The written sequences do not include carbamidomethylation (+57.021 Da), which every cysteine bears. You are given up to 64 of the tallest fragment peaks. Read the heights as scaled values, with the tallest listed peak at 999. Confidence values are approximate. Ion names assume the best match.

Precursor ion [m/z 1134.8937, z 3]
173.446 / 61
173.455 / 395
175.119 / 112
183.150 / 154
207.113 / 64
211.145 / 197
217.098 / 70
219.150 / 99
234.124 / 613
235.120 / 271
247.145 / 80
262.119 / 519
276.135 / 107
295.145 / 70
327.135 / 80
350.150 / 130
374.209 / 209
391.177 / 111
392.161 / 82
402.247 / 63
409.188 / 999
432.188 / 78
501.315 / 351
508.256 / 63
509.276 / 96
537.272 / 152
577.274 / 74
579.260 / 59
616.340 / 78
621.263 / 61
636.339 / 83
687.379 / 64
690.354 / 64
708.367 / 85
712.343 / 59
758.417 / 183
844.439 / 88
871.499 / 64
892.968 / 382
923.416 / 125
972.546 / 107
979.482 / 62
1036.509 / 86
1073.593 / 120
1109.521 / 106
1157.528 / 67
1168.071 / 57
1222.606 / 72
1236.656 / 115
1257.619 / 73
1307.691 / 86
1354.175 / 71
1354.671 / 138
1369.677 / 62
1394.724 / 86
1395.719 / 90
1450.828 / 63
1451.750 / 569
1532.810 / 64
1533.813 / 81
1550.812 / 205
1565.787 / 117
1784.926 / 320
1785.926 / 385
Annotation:
y1 +R 175.119
y3 +IN 402.247
y4 +V 501.315
y5 +D 616.340
y6 +A 687.379
y7 +A 758.417
y8 +I 871.499
y9 +T 972.546
y10 +T 1073.593
y11 +Y 1236.656
y12 +A 1307.691
y13 +S 1394.724
y14 +G 1451.750
y15 +V 1550.812
y16(2+) +H 844.439
y17 +P 1784.926
y17(2+) 892.968
y20(2+) +N(+0.98)GD 1036.509
y25(2+) 1354.175
b2 +NF 262.119
b3 +F 409.188
b4 +V 508.256
y15-H2O 1532.810
b3-H2O 391.177
b3-NH3 392.161
b5-H2O 577.274
a2 234.124
internal-PI-CO 183.150
internal-PI 211.145
internal-FV-CO 219.150
internal-PH 235.120
internal-FV 247.145
internal-FF 295.145
internal-YY 327.135
internal-PIY 374.209
internal-PIYY 537.272
internal-PIYYV 636.339
y25(2+) 13C 1354.671
y13 13C 1395.719
y15-H2O 13C 1533.813
y17 13C 1785.926
Sequence: NFFVSTPIYYVN(+0.98)GDPHVGSAYTTIAADVINR
Assignment confidence: more likely than not, 65%
Not ruled out: anything else (less likely, 35%)

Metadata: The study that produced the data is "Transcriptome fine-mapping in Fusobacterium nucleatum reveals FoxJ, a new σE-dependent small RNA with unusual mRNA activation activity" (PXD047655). The sample was prepared from Fusobacterium nucleatum subsp. nucleatum ATCC 23726. Recorded for this sample: strain: ATCC 23726; material: cells; genome: NZ_CP028109.1. Protease used: trypsin. Run on Orbitrap Fusion, fragmented with HCD.